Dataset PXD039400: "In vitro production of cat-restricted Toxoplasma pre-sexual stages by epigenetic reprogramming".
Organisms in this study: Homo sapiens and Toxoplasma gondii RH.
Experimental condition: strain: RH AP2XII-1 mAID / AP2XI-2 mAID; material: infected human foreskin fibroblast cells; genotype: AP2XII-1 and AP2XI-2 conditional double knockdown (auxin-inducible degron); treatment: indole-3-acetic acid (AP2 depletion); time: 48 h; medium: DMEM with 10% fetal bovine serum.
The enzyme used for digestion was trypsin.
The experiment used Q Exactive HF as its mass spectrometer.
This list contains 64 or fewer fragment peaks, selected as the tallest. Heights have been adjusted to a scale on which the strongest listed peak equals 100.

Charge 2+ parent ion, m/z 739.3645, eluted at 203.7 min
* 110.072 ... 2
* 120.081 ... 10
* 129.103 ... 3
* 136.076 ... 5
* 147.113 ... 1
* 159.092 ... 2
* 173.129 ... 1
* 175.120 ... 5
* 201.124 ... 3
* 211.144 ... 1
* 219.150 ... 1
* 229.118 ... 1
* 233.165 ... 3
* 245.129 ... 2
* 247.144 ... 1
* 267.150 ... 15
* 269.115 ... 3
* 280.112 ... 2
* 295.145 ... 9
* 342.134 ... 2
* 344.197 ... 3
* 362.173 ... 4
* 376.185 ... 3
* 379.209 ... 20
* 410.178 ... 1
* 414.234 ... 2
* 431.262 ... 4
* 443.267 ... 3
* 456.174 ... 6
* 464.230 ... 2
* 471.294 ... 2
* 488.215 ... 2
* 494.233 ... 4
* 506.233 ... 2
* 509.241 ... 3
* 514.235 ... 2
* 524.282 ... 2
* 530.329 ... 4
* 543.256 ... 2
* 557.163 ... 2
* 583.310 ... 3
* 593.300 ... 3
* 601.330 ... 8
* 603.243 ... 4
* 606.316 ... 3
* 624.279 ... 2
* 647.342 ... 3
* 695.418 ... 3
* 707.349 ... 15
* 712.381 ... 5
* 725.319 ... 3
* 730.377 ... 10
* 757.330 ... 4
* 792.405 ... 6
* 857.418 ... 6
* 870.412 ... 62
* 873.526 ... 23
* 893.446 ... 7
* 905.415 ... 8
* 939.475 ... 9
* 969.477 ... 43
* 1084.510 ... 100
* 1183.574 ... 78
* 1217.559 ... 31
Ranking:
1) FFVDVYNVDGFR: 0.99
Mods: none
Molecular formula: C71H96N16O19
Calculated mass: 1476.7038 Da
Error: +7.2 ppm
Share of listed intensity explained: 65%
Backbone bonds with an ion: 9 of 11
Protein: 1,4-alpha-glucan branching enzyme (BN1205_038560, B9QKN1)
Organism: Toxoplasma gondii
Order taken from the database: G10-F11
Peaks accounted for:
* 120.081 = imm(F)
* 136.076 = imm(Y)
* 175.120 = y_1
* 219.150 = int FV-28
* 247.144 = int FV
* 267.150 = a_2
* 295.145 = b_2
* 362.173 = int FVD
* 379.209 = y_3
* 494.233 = y_4
* 509.241 = b_4
* 593.300 = y_5
* 707.349 = y_6
* 870.412 = y_7
* 969.477 = y_8
* 1084.510 = y_9
* 1183.574 = y_10
Another precursor seems to contribute: DPENFPFVVLGNK (2+), giving y_1 147.113, y_4 431.262, b_4 456.174, y_5 530.329, b_5 603.243, y_8 873.526